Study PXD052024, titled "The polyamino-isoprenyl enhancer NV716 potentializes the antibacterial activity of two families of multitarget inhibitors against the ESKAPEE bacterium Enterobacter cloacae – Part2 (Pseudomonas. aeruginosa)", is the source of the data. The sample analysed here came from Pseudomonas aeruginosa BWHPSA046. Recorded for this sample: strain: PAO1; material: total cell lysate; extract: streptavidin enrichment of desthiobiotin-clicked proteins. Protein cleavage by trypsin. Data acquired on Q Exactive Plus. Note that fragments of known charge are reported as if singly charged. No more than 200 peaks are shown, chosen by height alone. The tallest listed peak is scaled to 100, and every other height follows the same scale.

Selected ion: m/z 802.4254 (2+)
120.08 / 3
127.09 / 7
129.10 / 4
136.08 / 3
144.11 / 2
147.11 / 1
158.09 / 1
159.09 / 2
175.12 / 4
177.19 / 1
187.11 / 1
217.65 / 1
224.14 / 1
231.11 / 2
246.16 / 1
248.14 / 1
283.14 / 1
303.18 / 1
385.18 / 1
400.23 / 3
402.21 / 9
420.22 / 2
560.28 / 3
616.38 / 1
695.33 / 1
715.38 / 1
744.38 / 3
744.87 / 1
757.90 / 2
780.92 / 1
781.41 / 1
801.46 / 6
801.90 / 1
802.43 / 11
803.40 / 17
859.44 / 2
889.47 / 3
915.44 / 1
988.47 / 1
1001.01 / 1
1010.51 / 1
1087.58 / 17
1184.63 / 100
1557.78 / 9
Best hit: FTK(carb)PPTGDTLSIQR, probability 0.40
Precursor neutral mass: 1602.836 Da
Peaks accounted for: imm F at 120.08, y1-17 at 158.09, y1 at 175.12, b2-18 at 231.11, y2 at 303.18, b3-18 at 402.21, b3 at 420.22, y5 at 616.38, b6 at 715.38, precursor^2 at 802.43, y8 at 889.47, b9 at 988.47, y10 at 1087.58, y11 at 1184.63